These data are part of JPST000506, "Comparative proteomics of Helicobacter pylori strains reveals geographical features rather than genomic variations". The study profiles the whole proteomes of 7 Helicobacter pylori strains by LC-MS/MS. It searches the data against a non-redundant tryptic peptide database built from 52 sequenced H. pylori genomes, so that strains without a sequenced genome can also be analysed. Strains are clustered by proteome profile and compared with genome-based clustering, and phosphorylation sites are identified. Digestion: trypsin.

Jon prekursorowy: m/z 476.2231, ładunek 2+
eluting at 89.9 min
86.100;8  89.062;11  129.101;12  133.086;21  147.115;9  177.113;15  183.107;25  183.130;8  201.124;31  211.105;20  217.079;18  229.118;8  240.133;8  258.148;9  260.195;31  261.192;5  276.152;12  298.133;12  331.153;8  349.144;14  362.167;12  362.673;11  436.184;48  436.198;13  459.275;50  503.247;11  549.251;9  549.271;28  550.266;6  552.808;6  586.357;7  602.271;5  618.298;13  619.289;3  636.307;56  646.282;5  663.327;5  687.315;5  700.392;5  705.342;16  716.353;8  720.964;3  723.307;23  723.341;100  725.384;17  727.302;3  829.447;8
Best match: EVSSLC[Carbamidomethyl]EK - very strong
Mods: carbamidomethylation on C6
Precursor error: -6.6 ppm
Explained intensity: 47%
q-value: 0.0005
Measured neutral mass: 950.432 Da
Residues the ladder does not order: E1-V2
Peak labels:
y(6)+	723.341
y(5)+	636.307
y(3)+	436.184
a(2)+	201.124
y(4)+	549.271
b(2)-H2O+	211.105
y(5)-H2O+	618.298
y(6)++	362.167
y(1)-H2O+	129.101
y(2)+	276.152
y(2)-H2O+	258.148
y(1)+	147.115
b(2)+	229.118